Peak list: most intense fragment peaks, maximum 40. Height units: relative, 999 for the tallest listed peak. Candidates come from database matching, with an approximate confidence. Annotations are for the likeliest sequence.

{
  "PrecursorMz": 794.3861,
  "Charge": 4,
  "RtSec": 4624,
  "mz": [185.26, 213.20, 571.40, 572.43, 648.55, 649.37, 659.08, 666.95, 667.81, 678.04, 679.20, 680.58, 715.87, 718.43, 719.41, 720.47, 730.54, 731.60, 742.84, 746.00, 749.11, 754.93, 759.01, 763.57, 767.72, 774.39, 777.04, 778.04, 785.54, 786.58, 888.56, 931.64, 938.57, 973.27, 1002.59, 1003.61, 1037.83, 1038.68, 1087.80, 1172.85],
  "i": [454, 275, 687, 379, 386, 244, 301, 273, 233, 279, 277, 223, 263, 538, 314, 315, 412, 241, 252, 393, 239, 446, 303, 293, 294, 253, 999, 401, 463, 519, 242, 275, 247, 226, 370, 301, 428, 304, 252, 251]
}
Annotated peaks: a2 = 185.26, b2 = 213.20, y5 = 571.40, b17^3 = 648.55, y6 = 718.43, y6+i = 719.41, y20^3 = 749.11, b14-H2O^2 = 777.04, y8 = 888.56, b8 = 931.64, y9 = 1002.59, y9+i = 1003.61, b18^2 = 1037.83, b21^2 = 1172.85
Sequence: VLVDHFGYTTDGKHEQDMVNGIM(+15.99)PIVDK (90%)
Modifications: oxidation on M23; Chemical formula: C139H216N36O45S2; Calculated monoisotopic mass: 3173.5162 Da; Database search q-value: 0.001; Precursor neutral mass: 3173.515 Da

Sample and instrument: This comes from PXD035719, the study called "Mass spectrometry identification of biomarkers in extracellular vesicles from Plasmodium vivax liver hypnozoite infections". The protease used was trypsin. For these measurements the instrument was Orbitrap Fusion Lumos and fragmentation was done by HCD. Fragments were measured at unit resolution, so match them within 0.5 m/z.